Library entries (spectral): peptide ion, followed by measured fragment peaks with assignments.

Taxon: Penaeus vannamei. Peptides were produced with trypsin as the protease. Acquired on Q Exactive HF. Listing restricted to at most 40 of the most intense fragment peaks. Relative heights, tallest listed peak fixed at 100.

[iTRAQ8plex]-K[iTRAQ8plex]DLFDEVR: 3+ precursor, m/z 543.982
110.071  19
136.076  21
139.086  25
141.093  34
147.110  37
149.116  26
153.107  22
158.093  16 [y1-NH3]
159.104  21
175.119  100 [y1]
201.181  25
203.183  50
205.190  35
219.192  23
221.194  35
223.201  36
274.187  79 [y2]
288.202  34
305.207  39
346.713  38
369.254  32 [b1++]
387.272  38
403.229  31 [y3]
426.766  84 [b2++]
451.313  50
502.303  17
538.344  16
589.329  30
595.368  25
614.355  37 [b5++]
663.370  36
676.338  38
678.878  28 [b6++]
692.418  37
733.411  29
742.418  22
761.428  17
778.407  37 [y6]
789.429  33
893.436  20 [y7]
Est. probability: 0.98